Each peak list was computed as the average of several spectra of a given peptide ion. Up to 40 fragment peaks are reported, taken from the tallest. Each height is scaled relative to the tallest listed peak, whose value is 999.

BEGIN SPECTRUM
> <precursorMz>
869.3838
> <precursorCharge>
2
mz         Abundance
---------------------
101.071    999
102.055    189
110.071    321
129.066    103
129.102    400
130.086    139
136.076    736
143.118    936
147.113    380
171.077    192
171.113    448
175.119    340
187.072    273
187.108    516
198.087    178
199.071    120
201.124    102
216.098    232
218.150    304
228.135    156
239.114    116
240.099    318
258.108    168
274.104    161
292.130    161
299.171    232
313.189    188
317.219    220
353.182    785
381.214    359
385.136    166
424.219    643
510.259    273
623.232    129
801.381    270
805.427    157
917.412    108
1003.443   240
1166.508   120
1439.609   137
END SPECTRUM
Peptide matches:
1. AVQSGEYSDYQEYAK | 0.99
Mods: none
Intensity explained: 53%
Cleavages seen: 9 of 14
Source protein: Glutamate synthase [NADPH] large chain (gltB, P09831)
Residues whose order the peaks leave open: A1-V2, S4-E6, S8-D9, Y10-Q11
Ion assignments:
- y(1)+, 147.113
- y(2)+, 218.150
- y(3)+, 381.214
- y(4)+, 510.259
- y(6)+, 801.381
- y(8)+, 1003.443
- y(9)+, 1166.508
- y(12)+, 1439.609
- b(2)+, 171.113
- b(3)+, 299.171
- y(1)-H2O+, 129.102
- y(1)-NH3+, 130.086
- y(2)-NH3+, 201.124
- a(2)+, 143.118
- int. SGE, 274.104
- imm(Q), 101.071
- imm(E), 102.055
- imm(Y), 136.076

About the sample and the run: The sample was sourced from Escherichia coli. Tandem mass spectra were obtained by HCD.